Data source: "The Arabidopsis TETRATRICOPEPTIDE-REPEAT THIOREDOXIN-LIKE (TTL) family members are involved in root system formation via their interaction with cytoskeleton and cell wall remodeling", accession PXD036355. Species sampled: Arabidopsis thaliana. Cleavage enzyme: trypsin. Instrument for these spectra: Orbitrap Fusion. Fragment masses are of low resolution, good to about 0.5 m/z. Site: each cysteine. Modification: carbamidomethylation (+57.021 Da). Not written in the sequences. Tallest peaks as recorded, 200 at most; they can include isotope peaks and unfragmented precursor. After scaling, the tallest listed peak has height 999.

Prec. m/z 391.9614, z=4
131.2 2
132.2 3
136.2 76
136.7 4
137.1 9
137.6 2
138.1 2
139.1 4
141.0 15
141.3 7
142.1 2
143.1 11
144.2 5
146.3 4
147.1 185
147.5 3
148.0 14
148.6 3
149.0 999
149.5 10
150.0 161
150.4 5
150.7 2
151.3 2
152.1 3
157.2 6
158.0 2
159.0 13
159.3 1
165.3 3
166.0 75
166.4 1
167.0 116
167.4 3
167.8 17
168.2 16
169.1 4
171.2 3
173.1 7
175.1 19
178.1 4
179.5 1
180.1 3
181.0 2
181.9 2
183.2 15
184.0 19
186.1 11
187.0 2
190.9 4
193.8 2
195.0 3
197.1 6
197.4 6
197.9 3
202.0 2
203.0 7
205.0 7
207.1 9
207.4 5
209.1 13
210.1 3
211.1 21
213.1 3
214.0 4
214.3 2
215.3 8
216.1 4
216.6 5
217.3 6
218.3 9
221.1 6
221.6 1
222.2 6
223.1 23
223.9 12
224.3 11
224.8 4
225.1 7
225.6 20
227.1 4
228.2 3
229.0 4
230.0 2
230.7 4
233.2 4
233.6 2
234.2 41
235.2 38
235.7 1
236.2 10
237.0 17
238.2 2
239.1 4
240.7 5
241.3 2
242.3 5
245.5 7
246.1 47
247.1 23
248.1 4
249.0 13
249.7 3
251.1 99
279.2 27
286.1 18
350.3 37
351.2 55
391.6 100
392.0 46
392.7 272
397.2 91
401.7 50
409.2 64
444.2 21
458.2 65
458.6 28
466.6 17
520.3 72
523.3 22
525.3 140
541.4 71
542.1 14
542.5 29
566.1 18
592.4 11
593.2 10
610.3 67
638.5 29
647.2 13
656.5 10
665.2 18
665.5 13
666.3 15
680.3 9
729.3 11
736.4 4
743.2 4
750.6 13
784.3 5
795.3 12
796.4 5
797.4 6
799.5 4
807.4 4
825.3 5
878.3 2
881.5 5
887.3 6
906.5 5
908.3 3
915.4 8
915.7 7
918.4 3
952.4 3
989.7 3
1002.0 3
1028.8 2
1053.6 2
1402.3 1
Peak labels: 147.1 is y1 +K, 246.1 is y2 +V, 409.2 is y3 +Y, 251.1 is b2 +IH, 350.3 is b3 +V, 458.2 is b9²⁺, 520.3 is y4-NH3, 234.2 is b2-NH3, 223.1 is a2, 136.2 is immonium Y
First choice: IHVQGGHEGIQYVK
Conf.: very high
Error: +0.5 ppm
Matched intensity: 18%
Bond coverage: 6 of 13
Order taken from the database: I1-H2, Q4-G9, I10-Q11